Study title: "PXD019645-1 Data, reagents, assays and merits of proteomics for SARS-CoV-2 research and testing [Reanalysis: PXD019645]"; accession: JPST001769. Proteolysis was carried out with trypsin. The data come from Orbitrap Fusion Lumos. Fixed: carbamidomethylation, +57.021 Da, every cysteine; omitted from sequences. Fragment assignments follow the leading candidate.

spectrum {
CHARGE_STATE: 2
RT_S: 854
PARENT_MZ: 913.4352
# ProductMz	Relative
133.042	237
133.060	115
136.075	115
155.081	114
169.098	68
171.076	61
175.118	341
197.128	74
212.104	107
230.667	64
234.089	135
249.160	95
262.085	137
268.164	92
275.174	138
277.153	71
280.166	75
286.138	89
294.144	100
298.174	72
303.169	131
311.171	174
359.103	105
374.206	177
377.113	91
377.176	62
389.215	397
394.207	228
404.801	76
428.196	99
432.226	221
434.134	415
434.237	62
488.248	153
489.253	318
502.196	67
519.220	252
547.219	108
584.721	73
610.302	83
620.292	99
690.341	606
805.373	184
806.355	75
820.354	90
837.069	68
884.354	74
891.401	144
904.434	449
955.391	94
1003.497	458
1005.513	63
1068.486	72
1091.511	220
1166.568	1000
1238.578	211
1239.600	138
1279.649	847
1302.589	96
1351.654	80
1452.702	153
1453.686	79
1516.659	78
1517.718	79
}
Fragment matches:
  133.042 a1
  136.075 imm Y
  175.118 y1
  234.089 a2
  249.160 int. IY-CO
  262.085 b2
  277.153 int. IY
  286.138 int. DGI
  359.103 b3-H2O
  377.113 b3
  389.215 y3
  434.134 b4
  519.220 a5
  547.219 b5
  690.341 y6
  805.373 y7
  904.434 y8
  1003.497 y9
  1166.568 y10
  1279.649 y11
Putative peptide: CTDGIIYVVDSVDVDR
Probability: 99%
Alternative assignments: -
PTMs: only the fixed ones
Elemental formula: C77H124N20O29S
Monoisotopic mass: 1824.8564 Da
Error: -0.3 ppm
Backbone bonds with an ion: 11 of 15
Residues the ladder does not order: C1-T2, S11-D13, V14-D15